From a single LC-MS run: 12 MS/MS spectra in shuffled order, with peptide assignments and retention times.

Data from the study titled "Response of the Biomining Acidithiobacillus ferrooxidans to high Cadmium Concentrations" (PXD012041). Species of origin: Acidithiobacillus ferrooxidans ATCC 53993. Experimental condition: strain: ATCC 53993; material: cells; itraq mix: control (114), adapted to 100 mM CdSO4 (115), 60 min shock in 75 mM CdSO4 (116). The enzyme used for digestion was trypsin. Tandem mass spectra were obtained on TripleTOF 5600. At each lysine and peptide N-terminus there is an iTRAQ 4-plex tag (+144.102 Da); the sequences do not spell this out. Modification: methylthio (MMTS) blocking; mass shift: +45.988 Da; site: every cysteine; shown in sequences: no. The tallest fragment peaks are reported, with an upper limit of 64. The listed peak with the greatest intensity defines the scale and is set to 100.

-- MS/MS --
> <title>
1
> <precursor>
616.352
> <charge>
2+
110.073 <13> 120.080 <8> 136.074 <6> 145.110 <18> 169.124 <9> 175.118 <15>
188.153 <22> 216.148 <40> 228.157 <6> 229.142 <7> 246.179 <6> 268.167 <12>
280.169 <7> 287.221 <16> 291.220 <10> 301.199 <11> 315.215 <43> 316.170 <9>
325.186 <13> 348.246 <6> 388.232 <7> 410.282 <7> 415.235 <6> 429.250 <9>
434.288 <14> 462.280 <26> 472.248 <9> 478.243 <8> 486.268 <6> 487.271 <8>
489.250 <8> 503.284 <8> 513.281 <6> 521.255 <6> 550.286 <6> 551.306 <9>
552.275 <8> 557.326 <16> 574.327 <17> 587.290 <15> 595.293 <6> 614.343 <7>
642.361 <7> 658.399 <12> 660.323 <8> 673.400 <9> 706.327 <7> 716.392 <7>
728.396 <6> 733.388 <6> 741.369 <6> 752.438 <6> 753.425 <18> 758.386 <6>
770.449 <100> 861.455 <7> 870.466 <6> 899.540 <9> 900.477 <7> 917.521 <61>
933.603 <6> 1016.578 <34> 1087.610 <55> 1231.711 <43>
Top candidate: AVFPVAGLGTR 0.90
Assignments: 770.449 [y8], 917.521 [y9], 315.215 [b2], 216.148 [b1], 1016.578 [y10], 462.280 [b3], 188.153 [a1], 145.110 [intact tag], 753.425 [y8-17], 574.327 [y6], 287.221 [a2], 175.118 [y1], 434.288 [a3], 325.186 [internal PVAG], 658.399 [b5], 899.540 [b8], 673.400 [y7], 429.250 [y4-17], 120.080 [immonium F], 503.284 [y5], 900.477 [y9-17], 486.268 [y5-17], 415.235 [internal FPVA], 752.438 [y8-18]
Retention time: 93.8 min

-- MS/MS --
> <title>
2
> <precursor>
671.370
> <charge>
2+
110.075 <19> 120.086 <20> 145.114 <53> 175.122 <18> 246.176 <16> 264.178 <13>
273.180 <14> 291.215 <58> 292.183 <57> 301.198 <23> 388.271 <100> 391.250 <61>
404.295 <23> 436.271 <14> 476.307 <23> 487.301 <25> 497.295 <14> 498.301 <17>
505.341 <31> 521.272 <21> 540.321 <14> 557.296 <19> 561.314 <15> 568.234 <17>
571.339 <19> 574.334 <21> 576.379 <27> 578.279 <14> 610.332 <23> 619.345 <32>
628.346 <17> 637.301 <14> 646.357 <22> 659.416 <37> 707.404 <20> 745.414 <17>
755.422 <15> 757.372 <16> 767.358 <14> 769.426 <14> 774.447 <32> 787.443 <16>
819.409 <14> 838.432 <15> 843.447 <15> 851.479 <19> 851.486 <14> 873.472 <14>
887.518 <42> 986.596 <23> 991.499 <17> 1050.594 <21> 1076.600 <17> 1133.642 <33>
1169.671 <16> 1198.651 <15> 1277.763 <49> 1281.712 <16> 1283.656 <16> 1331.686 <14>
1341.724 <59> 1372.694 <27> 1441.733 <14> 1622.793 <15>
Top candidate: FVIDM[+15.9949]ATLK 0.90
Assignments: 391.250 [b2], 291.215 [y1], 292.183 [b1], 887.518 [y7-64], 659.416 [y5-64], 774.447 [y6-64], 619.345 [b4], 505.341 [y3], 576.379 [y4], 986.596 [y8-64], 404.295 [y2], 1050.594 [y8], 838.432 [y6], 819.409 [b6-18], 264.178 [a1]
Retention time: 93.0 min

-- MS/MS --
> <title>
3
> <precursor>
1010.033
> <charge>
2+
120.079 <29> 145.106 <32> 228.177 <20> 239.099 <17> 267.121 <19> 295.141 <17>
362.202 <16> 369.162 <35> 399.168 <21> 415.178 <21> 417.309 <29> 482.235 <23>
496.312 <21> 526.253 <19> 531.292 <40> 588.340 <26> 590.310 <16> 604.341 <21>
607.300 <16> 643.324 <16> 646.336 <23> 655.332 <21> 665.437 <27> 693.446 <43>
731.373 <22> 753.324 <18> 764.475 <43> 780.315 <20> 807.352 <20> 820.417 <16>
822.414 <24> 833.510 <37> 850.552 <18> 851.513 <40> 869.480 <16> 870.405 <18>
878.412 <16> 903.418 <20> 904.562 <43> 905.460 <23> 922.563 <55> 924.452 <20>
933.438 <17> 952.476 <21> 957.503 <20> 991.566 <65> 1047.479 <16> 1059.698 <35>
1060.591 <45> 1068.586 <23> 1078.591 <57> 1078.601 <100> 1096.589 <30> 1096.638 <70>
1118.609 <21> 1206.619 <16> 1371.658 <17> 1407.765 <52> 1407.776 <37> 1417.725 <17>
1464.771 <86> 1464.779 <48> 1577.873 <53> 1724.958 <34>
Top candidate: KLYASASSPVDGLFFE 0.99
Assignments: 1078.601 [b8-18], 1096.638 [b8], 991.566 [b7-18], 922.563 [b6], 1577.873 [b13], 1464.779 [b12], 693.446 [b3], 904.562 [b6-18], 851.513 [b5], 1407.776 [b11], 833.510 [b5-18], 1724.958 [b14], 417.309 [b1], 120.079 [immonium F], 588.340 [b9-18(2+)]
Retention time: 131.1 min

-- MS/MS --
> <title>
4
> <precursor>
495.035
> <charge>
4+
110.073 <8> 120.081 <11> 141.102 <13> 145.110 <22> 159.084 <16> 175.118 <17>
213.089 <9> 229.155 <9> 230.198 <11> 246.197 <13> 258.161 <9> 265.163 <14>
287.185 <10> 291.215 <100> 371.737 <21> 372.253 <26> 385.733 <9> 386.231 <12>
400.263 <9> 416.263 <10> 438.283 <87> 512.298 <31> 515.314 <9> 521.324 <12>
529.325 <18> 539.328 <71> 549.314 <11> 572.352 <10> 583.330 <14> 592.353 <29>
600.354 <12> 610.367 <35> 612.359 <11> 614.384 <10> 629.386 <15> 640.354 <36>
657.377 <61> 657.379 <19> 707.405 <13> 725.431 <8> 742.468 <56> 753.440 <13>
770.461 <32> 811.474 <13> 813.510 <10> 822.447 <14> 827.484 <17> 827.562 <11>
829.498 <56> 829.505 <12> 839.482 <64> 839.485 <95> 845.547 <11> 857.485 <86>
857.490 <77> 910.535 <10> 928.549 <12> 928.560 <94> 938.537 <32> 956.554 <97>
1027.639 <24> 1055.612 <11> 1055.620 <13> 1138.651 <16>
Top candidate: LRDAGISVVTGGPATFK 0.99
Assignments: 291.215 [y1], 956.554 [b8], 839.485 [b7-18], 928.560 [a8], 438.283 [y2], 857.490 [b7], 539.328 [y3], 742.468 [a6], 829.498 [a7], 640.354 [b5-17], 610.367 [y4], 938.537 [b8-18], 770.461 [b6], 512.298 [b3-17], 592.353 [y4-18], 1027.639 [a9], 145.110 [intact tag], 657.379 [b5], 529.325 [b3], 1138.651 [b10-18], 629.386 [a5], 583.330 [b4-17], 265.163 [b3(2+)], 1055.620 [b9], 753.440 [b6-17], 521.324 [y3-18], 600.354 [b4], 120.081 [immonium F], 230.198 [a1], 385.733 [b6(2+)]
Retention time: 95.1 min

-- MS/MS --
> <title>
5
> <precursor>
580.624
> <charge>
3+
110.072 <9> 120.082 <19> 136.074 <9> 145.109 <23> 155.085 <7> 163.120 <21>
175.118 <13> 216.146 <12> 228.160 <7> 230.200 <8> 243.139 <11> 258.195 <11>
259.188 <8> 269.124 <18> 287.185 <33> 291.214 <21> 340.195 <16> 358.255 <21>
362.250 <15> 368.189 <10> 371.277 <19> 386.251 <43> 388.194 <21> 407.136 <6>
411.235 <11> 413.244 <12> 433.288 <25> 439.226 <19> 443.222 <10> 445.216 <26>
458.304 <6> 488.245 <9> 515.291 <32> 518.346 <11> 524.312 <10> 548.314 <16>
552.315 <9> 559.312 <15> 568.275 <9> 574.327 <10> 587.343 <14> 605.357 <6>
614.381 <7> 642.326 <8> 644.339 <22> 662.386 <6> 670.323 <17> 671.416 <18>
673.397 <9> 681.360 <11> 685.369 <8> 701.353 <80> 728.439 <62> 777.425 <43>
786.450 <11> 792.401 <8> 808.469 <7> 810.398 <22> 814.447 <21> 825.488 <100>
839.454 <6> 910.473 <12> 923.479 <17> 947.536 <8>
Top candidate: AGDGPQFLELETYR 0.99
Assignments: 445.216 [b4], 145.109 [intact tag], 810.398 [y6], 388.194 [b3], 120.082 [immonium F], 439.226 [y3], 923.479 [y7], 670.323 [b6], 175.118 [y1], 216.146 [b1], 681.360 [y5], 136.074 [immonium Y], 568.275 [y4]
Retention time: 105.0 min

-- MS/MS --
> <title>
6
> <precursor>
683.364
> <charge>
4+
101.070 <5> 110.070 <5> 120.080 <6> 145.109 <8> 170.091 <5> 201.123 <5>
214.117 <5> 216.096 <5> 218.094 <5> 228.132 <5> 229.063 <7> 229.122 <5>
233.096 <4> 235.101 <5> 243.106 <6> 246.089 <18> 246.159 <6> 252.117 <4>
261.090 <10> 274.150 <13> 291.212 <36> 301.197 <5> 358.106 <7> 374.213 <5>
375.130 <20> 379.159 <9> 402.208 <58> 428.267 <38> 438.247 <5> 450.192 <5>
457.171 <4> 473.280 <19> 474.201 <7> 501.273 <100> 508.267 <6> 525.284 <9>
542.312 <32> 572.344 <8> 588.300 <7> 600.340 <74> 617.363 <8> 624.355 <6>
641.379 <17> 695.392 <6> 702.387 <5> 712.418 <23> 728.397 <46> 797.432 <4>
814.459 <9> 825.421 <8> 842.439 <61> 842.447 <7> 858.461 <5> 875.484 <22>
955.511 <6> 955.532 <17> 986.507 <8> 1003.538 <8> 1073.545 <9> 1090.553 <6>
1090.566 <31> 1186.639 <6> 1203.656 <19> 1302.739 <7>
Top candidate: EQVVQNLVNMEVLSQYAVNHK 0.99
Assignments: 501.273 [b3], 600.340 [b4], 402.208 [b2], 728.397 [b5], 428.267 [y2], 291.212 [y1], 542.312 [y3], 1090.566 [y8], 712.418 [y5], 875.484 [y6], 375.130 [internal NME], 473.280 [a3], 1203.656 [y9], 246.089 [internal NM], 955.532 [b7], 641.379 [y4], 274.150 [b1], 261.090 [internal ME], 525.284 [y3-17], 379.159 [internal SQY], 1073.545 [y8-17], 825.421 [b6-17], 145.109 [intact tag], 986.507 [y7-17], 1003.538 [y7], 474.201 [internal VNME], 1302.739 [y10], 842.447 [b6], 624.355 [y4-17], 243.106 [internal QN], 246.159 [a1], 695.392 [y5-17], 1186.639 [y9-17], 110.070 [immonium H], 858.461 [y6-17], 101.070 [immonium Q], 201.123 [internal LS], 218.094 [internal NM-28], 228.132 [internal QV], 214.117 [internal VN], 438.247 [y6(2+)], 216.096 [internal SQ], 374.213 [a2]
Retention time: 141.1 min

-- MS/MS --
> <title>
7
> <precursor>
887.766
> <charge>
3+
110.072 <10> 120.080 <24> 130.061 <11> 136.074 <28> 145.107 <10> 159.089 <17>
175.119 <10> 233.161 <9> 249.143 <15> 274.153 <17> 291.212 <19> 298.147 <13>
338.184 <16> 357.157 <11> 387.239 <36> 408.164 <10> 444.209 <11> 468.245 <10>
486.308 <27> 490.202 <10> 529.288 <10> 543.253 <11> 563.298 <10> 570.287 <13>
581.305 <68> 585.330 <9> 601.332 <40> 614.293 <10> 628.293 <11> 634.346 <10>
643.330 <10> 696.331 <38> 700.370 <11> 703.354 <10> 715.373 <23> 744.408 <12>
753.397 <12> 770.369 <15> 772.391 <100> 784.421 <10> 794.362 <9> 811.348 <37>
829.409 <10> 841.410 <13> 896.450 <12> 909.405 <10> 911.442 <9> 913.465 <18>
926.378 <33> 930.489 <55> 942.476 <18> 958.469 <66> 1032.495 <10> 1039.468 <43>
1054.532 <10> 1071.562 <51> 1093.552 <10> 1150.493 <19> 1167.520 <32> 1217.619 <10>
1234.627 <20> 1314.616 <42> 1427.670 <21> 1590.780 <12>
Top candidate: ELVDNGWLYLFQIDDDGSVYR 0.99
Assignments: 772.391 [b6], 581.305 [y5], 958.469 [b7], 1071.562 [b8], 1039.468 [y9], 1314.616 [y11], 601.332 [b4], 696.331 [y6], 811.348 [y7], 387.239 [b2], 926.378 [y8], 1167.520 [y10], 136.074 [immonium Y], 486.308 [b3], 120.080 [immonium F], 715.373 [b5], 1427.670 [y12], 1234.627 [b9], 1150.493 [y10-17], 274.153 [b1], 159.089 [immonium W], 338.184 [y2], 1217.619 [b9-17], 563.298 [y5-18], 175.119 [y1], 1054.532 [b8-17]
Retention time: 181.6 min

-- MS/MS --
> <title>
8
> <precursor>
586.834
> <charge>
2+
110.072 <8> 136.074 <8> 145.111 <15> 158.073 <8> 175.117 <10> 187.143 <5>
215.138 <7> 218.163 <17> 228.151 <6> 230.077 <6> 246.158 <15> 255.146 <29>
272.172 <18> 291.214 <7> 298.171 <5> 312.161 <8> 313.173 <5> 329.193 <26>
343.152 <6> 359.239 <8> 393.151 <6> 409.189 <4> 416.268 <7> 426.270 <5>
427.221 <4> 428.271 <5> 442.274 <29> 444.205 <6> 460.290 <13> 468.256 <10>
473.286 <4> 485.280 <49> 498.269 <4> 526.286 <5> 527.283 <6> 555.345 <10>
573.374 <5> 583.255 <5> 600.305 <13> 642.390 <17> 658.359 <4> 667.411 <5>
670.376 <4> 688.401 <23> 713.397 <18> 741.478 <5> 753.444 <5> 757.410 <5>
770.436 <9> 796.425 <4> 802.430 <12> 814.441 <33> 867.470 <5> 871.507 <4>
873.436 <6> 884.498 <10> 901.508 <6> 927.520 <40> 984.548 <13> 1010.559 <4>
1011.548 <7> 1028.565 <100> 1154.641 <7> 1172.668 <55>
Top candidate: TLTLDNVPR 0.99
Assignments: 1172.668 [precursor], 485.280 [y4], 927.520 [y8], 814.441 [y7], 442.274 [b3-18], 255.146 [y2-17], 688.401 [b5], 713.397 [y6], 272.172 [y2], 218.163 [a1], 145.111 [intact tag], 246.158 [b1], 600.305 [y5], 460.290 [b3], 802.430 [b6], 175.117 [y1], 468.256 [y4-17], 884.498 [b7-17], 359.239 [b2], 215.138 [internal LT], 444.205 [internal TLDN], 230.077 [internal DN], 901.508 [b7], 573.374 [b4], 187.143 [internal LT-28], 670.376 [b5-18], 796.425 [y7-18]
Retention time: 70.6 min

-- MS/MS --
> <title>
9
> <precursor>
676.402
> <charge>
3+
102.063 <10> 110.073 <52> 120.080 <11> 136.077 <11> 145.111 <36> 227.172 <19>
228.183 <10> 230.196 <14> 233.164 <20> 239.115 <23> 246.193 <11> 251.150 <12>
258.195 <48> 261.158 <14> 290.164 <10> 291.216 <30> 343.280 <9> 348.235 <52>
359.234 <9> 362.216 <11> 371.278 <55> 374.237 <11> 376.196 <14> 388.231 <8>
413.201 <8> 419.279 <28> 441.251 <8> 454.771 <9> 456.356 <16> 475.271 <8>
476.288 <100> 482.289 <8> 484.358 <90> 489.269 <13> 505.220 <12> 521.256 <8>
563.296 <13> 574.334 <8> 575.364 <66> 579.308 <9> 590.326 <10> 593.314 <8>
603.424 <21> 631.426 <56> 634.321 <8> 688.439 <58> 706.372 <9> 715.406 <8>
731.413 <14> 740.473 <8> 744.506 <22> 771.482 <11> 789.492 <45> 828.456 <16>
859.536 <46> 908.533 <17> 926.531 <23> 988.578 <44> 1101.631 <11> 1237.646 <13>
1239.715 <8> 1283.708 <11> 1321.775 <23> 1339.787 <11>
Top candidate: IILFIDEIHTLVGAGK 0.99
Assignments: 476.288 [y4], 484.358 [b3], 575.364 [y5], 688.439 [y6], 631.426 [b4], 371.278 [b2], 110.073 [immonium H], 348.235 [y2], 258.195 [b1], 859.536 [b6], 789.492 [y7], 988.578 [b7], 145.111 [intact tag], 291.216 [y1], 419.279 [y3], 1321.775 [b10-18], 239.115 [internal HT], 744.506 [b5], 233.164 [internal LF-28], 908.533 [y8-18], 230.196 [a1], 261.158 [internal LF], 489.269 [internal LFID], 251.150 [internal IH], 1339.787 [b10], 120.080 [immonium F], 771.482 [y7-18], 1283.708 [y11], 454.771 [y8-18(2+)], 343.280 [a2]
Retention time: 179.6 min

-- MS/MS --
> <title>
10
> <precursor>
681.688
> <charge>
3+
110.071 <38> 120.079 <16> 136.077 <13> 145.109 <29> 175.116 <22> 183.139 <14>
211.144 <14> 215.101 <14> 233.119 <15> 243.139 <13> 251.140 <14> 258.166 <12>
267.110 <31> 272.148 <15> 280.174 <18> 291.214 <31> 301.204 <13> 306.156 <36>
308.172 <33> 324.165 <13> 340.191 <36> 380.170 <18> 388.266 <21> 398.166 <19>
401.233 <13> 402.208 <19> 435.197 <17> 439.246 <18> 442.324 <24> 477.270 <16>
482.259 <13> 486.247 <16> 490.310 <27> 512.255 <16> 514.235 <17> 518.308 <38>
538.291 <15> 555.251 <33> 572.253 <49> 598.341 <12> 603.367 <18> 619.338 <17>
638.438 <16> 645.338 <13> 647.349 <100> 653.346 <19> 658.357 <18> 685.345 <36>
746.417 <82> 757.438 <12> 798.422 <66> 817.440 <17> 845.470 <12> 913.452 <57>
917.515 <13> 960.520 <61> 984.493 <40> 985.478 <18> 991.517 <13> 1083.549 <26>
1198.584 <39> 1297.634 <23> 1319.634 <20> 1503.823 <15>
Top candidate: YPLEVVDVADLIHEMR 0.99
Assignments: 647.349 [b4], 746.417 [b5], 798.422 [y6], 960.520 [b7], 913.452 [y7], 572.253 [y4], 984.493 [y8], 1198.584 [y10], 518.308 [b3], 110.071 [immonium H], 685.345 [y5], 306.156 [y2], 308.172 [b1], 145.109 [intact tag], 490.310 [a3], 1083.549 [y9], 1297.634 [y11], 175.116 [y1], 653.346 [internal PLEVVD], 280.174 [a1], 435.197 [y3], 215.101 [internal VD], 211.144 [internal PL], 136.077 [immonium Y]
Retention time: 164.8 min

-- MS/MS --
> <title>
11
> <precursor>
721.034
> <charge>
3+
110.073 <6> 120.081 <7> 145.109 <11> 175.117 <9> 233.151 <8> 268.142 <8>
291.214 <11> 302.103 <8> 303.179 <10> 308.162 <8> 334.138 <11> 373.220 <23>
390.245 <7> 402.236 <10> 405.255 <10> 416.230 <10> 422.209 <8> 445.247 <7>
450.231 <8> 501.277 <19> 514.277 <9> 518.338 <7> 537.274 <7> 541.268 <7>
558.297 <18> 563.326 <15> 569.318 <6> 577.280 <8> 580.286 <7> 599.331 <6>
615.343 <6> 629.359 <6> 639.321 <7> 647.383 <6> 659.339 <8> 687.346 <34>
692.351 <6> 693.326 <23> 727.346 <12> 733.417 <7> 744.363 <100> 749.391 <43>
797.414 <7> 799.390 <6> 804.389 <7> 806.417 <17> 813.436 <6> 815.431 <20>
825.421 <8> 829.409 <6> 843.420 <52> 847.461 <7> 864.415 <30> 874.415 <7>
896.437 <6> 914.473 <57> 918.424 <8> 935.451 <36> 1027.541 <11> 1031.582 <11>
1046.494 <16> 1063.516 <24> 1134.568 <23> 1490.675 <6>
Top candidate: LDQGEGVALAQADGEFLQR 0.99
Assignments: 744.363 [b6], 914.473 [b8], 843.420 [b7], 749.391 [y6], 935.451 [y8], 687.346 [b5], 864.415 [y7], 1063.516 [y9], 373.220 [b2], 1134.568 [y10], 815.431 [a7], 501.277 [b3], 558.297 [b4], 1046.494 [y9-17], 563.326 [y4], 727.346 [b6-17], 334.138 [internal GEF], 1027.541 [b9], 145.109 [intact tag], 303.179 [y2], 175.117 [y1], 918.424 [y8-17], 825.421 [b7-18], 541.268 [b4-17], 120.081 [immonium F]
Retention time: 111.2 min

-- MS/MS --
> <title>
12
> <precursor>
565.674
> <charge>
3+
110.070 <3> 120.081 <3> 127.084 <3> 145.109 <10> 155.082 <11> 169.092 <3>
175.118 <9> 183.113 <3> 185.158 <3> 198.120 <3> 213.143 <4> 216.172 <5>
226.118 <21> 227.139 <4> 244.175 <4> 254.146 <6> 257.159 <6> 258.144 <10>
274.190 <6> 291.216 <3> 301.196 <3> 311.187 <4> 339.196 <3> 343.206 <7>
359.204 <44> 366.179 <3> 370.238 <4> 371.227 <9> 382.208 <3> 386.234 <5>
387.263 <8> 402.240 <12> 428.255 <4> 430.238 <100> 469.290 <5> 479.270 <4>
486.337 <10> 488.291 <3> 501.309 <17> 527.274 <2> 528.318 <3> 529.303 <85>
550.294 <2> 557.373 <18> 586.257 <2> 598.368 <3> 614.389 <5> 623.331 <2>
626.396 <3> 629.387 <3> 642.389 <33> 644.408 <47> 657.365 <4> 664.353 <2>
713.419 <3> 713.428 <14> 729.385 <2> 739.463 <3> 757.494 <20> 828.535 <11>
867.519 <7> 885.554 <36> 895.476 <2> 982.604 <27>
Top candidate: VDAVLAPGALSAVLVR 0.99
Assignments: 430.238 [b3], 529.303 [b4], 644.408 [y6], 359.204 [b2], 885.554 [y9], 642.389 [b5], 982.604 [y10], 226.118 [internal APG], 757.494 [y7], 557.373 [y5], 713.428 [b6], 402.240 [a3], 828.535 [y8], 155.082 [internal PG], 486.337 [y4], 258.144 [internal SAV], 145.109 [intact tag], 371.227 [internal LSAV], 175.118 [y1], 867.519 [b8], 274.190 [y2], 257.159 [y2-17], 370.238 [y3-17], 244.175 [b1], 626.396 [y6-18]
Retention time: 146.2 min